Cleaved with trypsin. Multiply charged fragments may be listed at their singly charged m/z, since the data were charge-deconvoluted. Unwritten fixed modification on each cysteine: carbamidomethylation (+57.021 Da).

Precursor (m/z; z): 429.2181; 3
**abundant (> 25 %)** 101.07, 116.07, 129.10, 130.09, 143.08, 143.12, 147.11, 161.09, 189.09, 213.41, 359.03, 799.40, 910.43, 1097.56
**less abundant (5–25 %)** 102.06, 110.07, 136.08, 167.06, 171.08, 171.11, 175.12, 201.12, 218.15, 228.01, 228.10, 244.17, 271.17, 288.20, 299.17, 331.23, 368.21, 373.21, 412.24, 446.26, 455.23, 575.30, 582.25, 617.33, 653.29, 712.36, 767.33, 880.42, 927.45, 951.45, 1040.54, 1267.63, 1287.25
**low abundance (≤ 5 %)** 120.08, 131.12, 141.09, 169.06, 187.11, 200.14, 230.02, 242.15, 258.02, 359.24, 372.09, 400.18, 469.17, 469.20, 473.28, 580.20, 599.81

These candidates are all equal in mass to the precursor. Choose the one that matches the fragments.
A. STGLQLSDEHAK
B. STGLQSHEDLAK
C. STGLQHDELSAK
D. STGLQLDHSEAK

Answer B: STGLQSHEDLAK.

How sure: confident
Peak assignments: 101.07 (Q immonium), 102.06 (E immonium), 110.07 (H immonium), 129.10 (y1-H2O+), 130.09 (y1-NH3+), 143.12 (internal GL-CO), 147.11 (y1+), 161.09 (a2+), 171.08 (b2-H2O+), 171.11 (internal GL), 189.09 (b2+), 200.14 (y2-H2O+), 201.12 (y2-NH3+), 218.15 (y2+), 228.10 (b3-H2O+), 242.15 (internal LQ), 299.17 (internal GLQ), 331.23 (y3+), 446.26 (y4+), 455.23 (y8-H2O++), 469.17 (internal SHED), 469.20 (b9-H2O++), 575.30 (y5+), 599.81 (y11++), 712.36 (y6+), 799.40 (y7+), 910.43 (y8-NH3+), 927.45 (y8+), 1040.54 (y9+), 1097.56 (y10+)